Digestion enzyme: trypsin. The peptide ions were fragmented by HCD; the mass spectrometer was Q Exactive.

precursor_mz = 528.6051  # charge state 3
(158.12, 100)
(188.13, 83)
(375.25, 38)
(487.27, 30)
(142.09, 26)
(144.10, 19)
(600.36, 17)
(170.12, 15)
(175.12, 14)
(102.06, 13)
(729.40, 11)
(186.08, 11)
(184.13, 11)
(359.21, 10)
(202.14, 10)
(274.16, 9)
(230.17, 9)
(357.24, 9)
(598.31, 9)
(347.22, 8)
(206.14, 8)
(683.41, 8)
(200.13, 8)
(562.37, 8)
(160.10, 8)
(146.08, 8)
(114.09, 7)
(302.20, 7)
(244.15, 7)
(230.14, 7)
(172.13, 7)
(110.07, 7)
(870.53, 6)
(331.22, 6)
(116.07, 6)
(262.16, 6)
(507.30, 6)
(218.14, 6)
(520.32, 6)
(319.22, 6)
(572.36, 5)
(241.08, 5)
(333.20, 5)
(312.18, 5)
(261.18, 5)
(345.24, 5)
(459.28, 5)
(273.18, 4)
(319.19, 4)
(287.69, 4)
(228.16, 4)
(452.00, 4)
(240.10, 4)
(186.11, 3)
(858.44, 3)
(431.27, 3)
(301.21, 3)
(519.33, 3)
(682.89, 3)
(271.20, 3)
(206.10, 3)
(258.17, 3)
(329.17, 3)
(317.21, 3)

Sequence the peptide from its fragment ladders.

Precursor m/z = 528.6051, charge = 3+, neutral mass = 1582.793 Da.

y ions read from the C-terminal end; the starting point is water plus a proton (19.018):
y1 175.12: +156.10 = R
y2 312.18: +137.06 = H
y(n) 598.31: +286.13 = a gap, not read here
Subtract the last y ion from the whole peptide (MH+): 985.49 = a gap, not read here

b ladder as read from the N-terminus, with a proton (1.007) as the base:
b1 359.21: +358.20 = E with the terminal +229.16
b2 487.27: +128.06 = Q
b3 600.36: +113.09 = L/I
b4 729.40: +129.04 = E
b5 858.44: +129.04 = E

From b 858.44, y 598.31 and the neutral mass: 128.06 = Q

Combined: (+229.16)-EQLEEQ(286.13 Da)HR. These steps give only the mass of each gap. Each L may be isoleucine.

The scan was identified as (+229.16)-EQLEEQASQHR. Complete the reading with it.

286.13: ASQ, 286.128 by calculation
The peptide's calculated mass is 1582.790 Da.

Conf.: 0.99
Interpreted peaks: {"102.06": "E immonium", "110.07": "H immonium", "175.12": "y(1)", "230.17": "cleaved tag", "312.18": "y(2)", "331.22": "a(1)", "359.21": "b(1)", "459.28": "a(2)", "487.27": "b(2)", "572.36": "a(3)", "598.31": "y(5)", "600.36": "b(3)", "729.40": "b(4)", "858.44": "b(5)"}